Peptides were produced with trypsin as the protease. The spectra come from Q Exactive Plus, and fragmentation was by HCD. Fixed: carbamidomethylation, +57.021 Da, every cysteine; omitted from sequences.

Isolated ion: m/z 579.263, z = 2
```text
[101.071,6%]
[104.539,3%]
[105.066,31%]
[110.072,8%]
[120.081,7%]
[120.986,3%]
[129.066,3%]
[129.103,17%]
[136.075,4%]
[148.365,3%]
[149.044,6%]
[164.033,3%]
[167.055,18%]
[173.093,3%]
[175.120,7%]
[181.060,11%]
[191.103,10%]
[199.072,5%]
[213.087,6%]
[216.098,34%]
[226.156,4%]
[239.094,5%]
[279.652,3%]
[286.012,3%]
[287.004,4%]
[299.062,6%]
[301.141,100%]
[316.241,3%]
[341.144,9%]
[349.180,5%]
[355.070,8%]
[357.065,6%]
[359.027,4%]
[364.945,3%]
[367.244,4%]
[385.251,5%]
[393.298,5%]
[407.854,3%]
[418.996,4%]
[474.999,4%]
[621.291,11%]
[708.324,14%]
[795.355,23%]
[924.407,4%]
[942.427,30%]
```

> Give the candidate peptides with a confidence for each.
SQFSSGSQSSR
Confidence: secure, 99%

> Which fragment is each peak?
175.12,y1
349.18,y3
621.29,y6
708.32,y7
795.36,y8
942.43,y9
216.10,b2
924.41,y9-H2O
199.07,b2-NH3
101.07,imm Q
120.08,imm F

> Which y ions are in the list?
y1, y3, y6, y7, y8 and y9.

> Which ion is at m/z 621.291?
The ion y6 accounts for m/z 621.291: the last 6 residues (GSQSSR), charge 1+.

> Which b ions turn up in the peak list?
b2.